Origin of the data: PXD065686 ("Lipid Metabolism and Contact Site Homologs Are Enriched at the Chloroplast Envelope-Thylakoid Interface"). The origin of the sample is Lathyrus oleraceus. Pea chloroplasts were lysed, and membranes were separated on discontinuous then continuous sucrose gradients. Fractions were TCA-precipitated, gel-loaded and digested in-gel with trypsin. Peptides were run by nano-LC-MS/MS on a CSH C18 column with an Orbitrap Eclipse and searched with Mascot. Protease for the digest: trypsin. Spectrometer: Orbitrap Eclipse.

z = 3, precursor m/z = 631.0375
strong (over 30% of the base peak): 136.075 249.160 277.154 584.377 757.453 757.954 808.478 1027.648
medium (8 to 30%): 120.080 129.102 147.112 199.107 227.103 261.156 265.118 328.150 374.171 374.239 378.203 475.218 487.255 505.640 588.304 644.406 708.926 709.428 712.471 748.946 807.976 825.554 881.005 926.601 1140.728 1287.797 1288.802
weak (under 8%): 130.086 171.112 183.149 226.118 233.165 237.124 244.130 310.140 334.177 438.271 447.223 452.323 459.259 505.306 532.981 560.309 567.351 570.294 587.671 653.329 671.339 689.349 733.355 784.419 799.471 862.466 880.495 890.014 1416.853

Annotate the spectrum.
120.080 = imm. F, 129.102 = y1-H2O, 130.086 = y1-NH3, 136.075 = imm. Y, 147.112 = y1, 171.112 = TP-CO internal, 199.107 = TP internal, 227.103 = PE internal, 237.124 = YT-CO internal, 244.130 = y2-NH3, 249.160 = a2, 261.156 = y2, 265.118 = YT internal, 277.154 = b2, 310.140 = TPE-H2O internal, 328.150 = TPE internal, 374.171 = PEF internal, 374.239 = y3, 378.203 = b3, 438.271 = PLLN internal, 452.323 = LKPL internal, 475.218 = TPEF internal, 487.255 = PEFL internal, 505.306 = y13^3+, 567.351 = y5-NH3, 584.377 = y5, 588.304 = PEFLT internal, 644.406 = y11^2+, 689.349 = PEFLTT internal, 708.926 = y12^2+, 709.428 = y12^2+ iso1, 712.471 = y6, 733.355 = b6-H2O, 748.946 = y13-NH3^2+, 757.453 = y13^2+, 757.954 = y13^2+ iso1, 799.471 = y14-NH3^2+, 807.976 = y14^2+, 808.478 = y14^2+ iso1, 825.554 = y7, 880.495 = y15-H2O^2+, 926.601 = y8, 1027.648 = y9, 1140.728 = y10, 1287.797 = y11, 1288.802 = y11 iso1, 1416.853 = y12

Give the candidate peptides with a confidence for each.
IYTPEFLTTLKPLLNK
Estimated confidence: confident, 99%